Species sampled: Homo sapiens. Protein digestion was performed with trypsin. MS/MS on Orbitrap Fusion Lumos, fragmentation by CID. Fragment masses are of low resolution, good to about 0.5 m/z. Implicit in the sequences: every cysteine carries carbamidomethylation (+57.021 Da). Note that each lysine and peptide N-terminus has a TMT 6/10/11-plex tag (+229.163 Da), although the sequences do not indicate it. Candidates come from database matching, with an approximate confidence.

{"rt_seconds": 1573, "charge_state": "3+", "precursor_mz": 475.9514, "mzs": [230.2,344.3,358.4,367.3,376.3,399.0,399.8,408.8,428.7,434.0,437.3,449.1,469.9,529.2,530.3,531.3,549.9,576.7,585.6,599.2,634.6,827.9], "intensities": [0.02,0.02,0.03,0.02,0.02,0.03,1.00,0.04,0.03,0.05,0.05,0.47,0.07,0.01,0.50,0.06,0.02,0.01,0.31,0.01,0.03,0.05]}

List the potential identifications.
* KGAT[Phospho]PGK [90%]

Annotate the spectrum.
b4-H3PO4 2+ 399.8, y3 530.3, b4 2+ 449.1, y3 13C 531.3, y1 376.3

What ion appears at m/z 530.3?
Peak m/z 530.3 -> y3: the last 3 residues (PGK), charge 1+.

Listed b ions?
b4.

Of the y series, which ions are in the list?
y1 and y3.

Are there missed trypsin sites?
Yes: after K1 (1 in all).